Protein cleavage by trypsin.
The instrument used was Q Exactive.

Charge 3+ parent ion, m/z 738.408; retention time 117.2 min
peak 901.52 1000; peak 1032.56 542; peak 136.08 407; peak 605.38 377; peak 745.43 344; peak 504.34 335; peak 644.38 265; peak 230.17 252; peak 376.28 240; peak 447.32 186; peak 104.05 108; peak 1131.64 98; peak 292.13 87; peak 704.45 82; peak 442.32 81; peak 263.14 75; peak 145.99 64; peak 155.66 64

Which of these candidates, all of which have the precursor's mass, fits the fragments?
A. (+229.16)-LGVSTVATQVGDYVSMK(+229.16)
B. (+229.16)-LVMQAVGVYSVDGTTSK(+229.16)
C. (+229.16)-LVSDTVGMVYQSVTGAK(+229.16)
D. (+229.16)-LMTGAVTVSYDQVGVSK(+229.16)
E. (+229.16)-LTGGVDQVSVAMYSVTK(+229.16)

Final answer: C, (+229.16)-LVSDTVGMVYQSVTGAK(+229.16).

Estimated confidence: secure
Fragment annotation: y1+ +K(+229.16) at 376.28, y2+ +A at 447.32, y3+ +G at 504.34, y4+ +T at 605.38, y5+ +V at 704.45, b2+ +(+229.16)-LV at 442.32, b4+ +SD at 644.38, b5+ +T at 745.43, b7+ +VG at 901.52, b8+ +M at 1032.56, b9+ +V at 1131.64, internal VY at 263.14, internal YQ at 292.13, imm M at 104.05, imm Y at 136.08, whole tag at 230.17